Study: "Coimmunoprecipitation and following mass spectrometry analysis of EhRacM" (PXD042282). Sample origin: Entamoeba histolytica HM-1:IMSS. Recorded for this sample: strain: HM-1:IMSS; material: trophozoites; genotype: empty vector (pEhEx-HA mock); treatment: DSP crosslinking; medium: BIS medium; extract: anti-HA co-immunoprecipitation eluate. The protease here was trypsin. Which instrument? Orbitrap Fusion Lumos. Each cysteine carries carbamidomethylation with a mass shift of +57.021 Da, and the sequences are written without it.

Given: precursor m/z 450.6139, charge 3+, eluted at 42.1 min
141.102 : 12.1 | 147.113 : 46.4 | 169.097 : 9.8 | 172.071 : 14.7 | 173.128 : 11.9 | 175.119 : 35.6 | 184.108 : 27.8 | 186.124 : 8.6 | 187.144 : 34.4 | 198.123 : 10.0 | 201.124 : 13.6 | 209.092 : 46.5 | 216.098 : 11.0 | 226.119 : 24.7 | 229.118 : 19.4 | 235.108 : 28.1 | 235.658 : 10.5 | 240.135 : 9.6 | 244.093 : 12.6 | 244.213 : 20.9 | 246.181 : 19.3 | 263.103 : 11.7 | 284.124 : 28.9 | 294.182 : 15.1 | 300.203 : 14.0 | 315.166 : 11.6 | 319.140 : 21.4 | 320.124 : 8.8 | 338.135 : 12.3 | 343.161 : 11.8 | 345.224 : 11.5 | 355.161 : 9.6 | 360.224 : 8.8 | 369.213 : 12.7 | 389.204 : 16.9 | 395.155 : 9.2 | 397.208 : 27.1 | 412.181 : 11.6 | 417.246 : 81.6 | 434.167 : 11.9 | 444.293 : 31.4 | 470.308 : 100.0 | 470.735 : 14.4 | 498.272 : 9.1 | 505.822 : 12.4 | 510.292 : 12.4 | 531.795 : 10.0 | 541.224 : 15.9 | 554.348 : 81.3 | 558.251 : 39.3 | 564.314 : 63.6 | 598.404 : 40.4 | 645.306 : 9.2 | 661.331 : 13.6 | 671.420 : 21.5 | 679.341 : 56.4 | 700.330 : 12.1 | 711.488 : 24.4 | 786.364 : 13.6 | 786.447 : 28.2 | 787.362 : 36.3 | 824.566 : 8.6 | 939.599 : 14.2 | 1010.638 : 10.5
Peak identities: 175.12 -> y1 | 226.12 -> b2-NH3 | 235.66 -> y4++ | 284.12 -> internal-PAD | 397.21 -> internal-PADL | 470.31 -> y4 | 505.82 -> y9++ | 510.29 -> internal-PADLI | 554.35 -> y10++ | 598.40 -> y5 | 711.49 -> y6 | 824.57 -> y7 | 939.60 -> y8 | 1010.64 -> y9
Putative peptide: NKPADLIKPVVR, very high, 99%
Formula: C61H108N18O16; Monoisotopic mass: 1348.8191 Da; Error: +0.6 ppm; Intensity explained: 30%; Cleavages seen: 8 of 11; Protein: NADP-dependent isopropanol dehydrogenase (ADH1, P35630); Location: 345-356; Neutral mass: 1348.820 Da
Probably co-isolated: NEKGEIDFGNVK (3+, m/z 450.56): 147.11 -> y1 | 244.09 -> b2 | 246.18 -> y2 | 360.22 -> y3 | 417.25 -> y4 | 558.25 -> b5 | 564.31 -> y5 | 679.34 -> y6 | 786.36 -> b7